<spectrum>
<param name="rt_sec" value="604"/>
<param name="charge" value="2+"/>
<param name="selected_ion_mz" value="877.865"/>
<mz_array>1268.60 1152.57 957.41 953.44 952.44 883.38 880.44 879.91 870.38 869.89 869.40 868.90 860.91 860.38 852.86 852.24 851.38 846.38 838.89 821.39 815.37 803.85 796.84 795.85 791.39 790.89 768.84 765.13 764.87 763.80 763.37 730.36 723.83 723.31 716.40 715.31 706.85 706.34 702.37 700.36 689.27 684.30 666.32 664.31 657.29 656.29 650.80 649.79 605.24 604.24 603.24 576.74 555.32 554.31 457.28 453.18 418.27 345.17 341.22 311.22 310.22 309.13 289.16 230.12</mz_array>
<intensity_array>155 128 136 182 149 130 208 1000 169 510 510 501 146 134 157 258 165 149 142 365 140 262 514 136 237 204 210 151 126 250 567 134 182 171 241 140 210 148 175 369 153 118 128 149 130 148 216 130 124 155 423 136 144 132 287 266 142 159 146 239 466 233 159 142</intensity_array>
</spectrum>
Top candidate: NDNSGDVTHDNEFYK
How sure: 99%
Alternatives: none close
Modifications: none; Calculated mass: 1753.7180 Da; Bond coverage: 9 of 14; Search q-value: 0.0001; From protein: SVP1-like protein 2 (HSV2, P50079); Residues: 356-370; Observed mass: 1753.715 Da; Order not fixed by the main ion series: N1-D2, S4-D6, N11-E12, Y14-K15
Fragment annotation: y13++ (763.37); precursor-H2O++ (868.90); y2+ (310.22); b6+ (603.24); y5+ (700.36); y3+ (457.28); b7+ (702.37); b6+ iso1 (604.24); y7+ (952.44); y12++ (706.34); b2+ (230.12); y6+ (815.37); y9+ (1152.57); b7-H2O+ (684.30)

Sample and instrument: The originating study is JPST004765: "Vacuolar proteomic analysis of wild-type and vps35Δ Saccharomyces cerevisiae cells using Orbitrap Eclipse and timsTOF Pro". The sample under study is from Saccharomyces cerevisiae. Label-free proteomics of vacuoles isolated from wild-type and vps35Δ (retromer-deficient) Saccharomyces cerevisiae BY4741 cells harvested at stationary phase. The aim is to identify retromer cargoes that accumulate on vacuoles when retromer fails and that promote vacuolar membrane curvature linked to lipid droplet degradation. The sample: strain: BY4741; material: isolated vacuoles; genotype: vps35 deletion; time: stationary phase. The peptides come from proteins digested with trypsin. MS2 resolution: low (0.5 m/z tolerance).